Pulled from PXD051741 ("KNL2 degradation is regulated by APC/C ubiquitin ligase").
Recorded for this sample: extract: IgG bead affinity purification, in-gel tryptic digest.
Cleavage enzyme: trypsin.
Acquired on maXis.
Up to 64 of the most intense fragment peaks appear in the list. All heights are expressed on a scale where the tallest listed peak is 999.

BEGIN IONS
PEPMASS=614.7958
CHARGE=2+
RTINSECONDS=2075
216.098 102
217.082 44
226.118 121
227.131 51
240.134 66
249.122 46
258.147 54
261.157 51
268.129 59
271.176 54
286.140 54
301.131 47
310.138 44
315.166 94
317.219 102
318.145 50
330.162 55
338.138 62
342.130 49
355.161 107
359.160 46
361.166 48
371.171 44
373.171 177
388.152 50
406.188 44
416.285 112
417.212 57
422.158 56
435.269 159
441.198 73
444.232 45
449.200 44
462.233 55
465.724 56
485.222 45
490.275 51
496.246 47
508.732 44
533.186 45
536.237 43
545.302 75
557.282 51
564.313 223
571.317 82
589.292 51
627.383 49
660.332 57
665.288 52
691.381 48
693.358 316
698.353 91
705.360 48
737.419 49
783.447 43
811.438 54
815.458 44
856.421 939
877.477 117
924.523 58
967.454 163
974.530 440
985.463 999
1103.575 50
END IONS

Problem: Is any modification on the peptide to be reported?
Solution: No modification to report.

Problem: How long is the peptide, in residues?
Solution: It contains 9 residues.

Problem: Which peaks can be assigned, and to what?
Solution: y3 at 435.269; y4 at 564.313; y5 at 693.358; y6 at 856.421; y7 at 985.463; y8^2 at 557.282; b3 at 373.171; b4 at 536.237; b5 at 665.288; y2-17 at 271.176; y7-18 at 967.454; b2-18 at 226.118; b3-18 at 355.161; KE-18 internal at 240.134; KE internal at 258.147; EYE internal at 422.158

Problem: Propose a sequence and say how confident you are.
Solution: DKEYEEFLR (confident)

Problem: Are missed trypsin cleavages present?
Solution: 1; cleavage was missed after K2.

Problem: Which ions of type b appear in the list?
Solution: b3, b4 and b5.

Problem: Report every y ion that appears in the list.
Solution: y3, y4, y5, y6, y7 and y8.